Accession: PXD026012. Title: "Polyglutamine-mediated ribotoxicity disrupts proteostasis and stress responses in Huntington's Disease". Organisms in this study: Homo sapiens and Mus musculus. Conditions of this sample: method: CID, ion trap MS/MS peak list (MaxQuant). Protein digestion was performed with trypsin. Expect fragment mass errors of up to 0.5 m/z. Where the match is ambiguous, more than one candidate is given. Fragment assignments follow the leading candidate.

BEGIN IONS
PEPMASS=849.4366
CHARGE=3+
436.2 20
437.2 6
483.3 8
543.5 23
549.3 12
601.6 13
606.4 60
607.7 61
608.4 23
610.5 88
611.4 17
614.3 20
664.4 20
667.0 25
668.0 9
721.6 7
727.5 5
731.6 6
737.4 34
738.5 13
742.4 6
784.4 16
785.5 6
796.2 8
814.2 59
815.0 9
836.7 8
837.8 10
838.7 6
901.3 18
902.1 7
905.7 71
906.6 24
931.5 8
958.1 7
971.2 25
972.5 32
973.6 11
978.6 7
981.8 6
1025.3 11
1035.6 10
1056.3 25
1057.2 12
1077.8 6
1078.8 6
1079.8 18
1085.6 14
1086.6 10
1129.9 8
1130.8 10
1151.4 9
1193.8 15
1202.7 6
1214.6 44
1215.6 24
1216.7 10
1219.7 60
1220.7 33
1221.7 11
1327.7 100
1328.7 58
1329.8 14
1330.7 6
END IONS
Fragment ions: [(436.2, "y3"), (437.2, "y3 isotope"), (543.5, "b9(2+)"), (549.3, "y4"), (606.4, "y5"), (607.7, "b10(2+)"), (610.5, "y11(2+)"), (664.4, "b11(2+)"), (667.0, "y12(2+)"), (731.6, "y13(2+)"), (737.4, "y6"), (738.5, "y6 isotope"), (905.7, "b16(2+)"), (971.2, "b17(2+)"), (972.5, "b8"), (973.6, "b8 isotope"), (978.6, "y8"), (1035.6, "y9"), (1056.3, "b19(2+)"), (1085.6, "b9"), (1086.6, "b9 isotope"), (1202.7, "y11-NH3"), (1214.6, "b10"), (1215.6, "b10 isotope"), (1219.7, "y11"), (1220.7, "y11 isotope"), (1327.7, "b11"), (1328.7, "b11 isotope")]
Putative IDs:
1) SVDQLEK[+43.0058]EIELPSGQLMGLFNR, 80%
2) [+43.0058]-SVDQLEKEIELPSGQLMGLFNR, 5%
The fragments leave the site open.